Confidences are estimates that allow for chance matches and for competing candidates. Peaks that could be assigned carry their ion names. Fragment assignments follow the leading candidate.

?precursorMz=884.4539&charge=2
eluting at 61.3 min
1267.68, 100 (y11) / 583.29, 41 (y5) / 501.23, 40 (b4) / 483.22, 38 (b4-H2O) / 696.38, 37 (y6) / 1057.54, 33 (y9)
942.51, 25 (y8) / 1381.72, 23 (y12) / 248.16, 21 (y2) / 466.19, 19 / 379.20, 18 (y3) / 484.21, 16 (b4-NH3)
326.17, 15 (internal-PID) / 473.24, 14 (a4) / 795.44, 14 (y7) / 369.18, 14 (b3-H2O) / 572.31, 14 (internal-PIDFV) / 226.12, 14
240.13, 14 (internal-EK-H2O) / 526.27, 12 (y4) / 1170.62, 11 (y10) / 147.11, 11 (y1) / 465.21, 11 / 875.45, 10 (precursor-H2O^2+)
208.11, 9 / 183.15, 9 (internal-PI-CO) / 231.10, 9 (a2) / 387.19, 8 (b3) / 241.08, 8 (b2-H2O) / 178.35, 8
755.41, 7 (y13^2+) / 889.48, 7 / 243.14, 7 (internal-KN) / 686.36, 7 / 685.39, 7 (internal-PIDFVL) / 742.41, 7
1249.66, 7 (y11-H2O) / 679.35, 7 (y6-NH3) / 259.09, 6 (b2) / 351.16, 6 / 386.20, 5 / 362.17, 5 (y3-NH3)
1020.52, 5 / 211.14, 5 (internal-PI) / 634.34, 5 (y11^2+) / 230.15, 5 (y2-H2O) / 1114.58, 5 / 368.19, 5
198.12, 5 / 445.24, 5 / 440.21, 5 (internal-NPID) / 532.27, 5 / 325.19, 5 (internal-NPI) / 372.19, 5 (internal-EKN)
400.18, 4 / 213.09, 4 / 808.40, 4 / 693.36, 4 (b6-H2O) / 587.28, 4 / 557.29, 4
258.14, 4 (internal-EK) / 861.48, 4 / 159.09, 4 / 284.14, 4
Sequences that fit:
- EEKNPIDFVLGFMTK: very high
Modifications: none; Precursor error: +1.1 ppm; Order taken from the database: none

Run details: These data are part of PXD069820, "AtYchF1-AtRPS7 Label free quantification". The sample under study is from Arabidopsis thaliana. The digest was prepared with trypsin. These are HCD spectra acquired on Orbitrap Fusion Lumos.